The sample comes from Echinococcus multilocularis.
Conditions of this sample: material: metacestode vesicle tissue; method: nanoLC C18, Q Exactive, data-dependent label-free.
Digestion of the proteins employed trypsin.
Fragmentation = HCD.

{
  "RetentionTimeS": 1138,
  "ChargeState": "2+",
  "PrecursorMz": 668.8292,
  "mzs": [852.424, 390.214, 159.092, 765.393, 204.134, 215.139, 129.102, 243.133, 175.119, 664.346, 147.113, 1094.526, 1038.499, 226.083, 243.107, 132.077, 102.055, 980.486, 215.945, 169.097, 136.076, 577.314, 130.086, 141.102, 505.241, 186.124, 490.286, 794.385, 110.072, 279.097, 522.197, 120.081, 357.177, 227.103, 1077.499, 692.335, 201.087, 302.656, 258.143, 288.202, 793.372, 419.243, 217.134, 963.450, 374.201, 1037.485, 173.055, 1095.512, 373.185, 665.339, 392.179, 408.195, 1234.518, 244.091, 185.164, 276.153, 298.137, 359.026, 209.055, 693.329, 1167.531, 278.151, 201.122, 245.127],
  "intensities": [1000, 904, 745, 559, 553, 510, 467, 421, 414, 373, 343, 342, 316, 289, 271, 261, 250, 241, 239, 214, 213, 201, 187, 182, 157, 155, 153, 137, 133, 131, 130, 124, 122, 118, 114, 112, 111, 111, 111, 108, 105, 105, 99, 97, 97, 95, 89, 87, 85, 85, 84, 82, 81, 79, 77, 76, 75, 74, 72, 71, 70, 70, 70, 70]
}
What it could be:
* LENQSTSSAMIR (very high)
Modifications: none | Formula: C53H93N17O21S | Precursor mass error: -1.1 ppm | Matched intensity: 37% | Bond coverage: 10 of 11 | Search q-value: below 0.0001 | Source protein: Splicing factor 3a subunit 2 (EmuJ_000414400, A0A068Y433) | Protein positions: 216-227 | Neutral mass: 1335.644 Da
Ion assignments: [(175.119, "y1"), (288.202, "y2"), (419.243, "y3"), (490.286, "y4"), (577.314, "y5"), (664.346, "y6"), (765.393, "y7"), (852.424, "y8"), (980.486, "y9"), (1094.526, "y10"), (243.133, "b2"), (357.177, "b3"), (963.450, "y9-NH3"), (1077.499, "y10-NH3"), (215.139, "a2"), (102.055, "Imm-E")]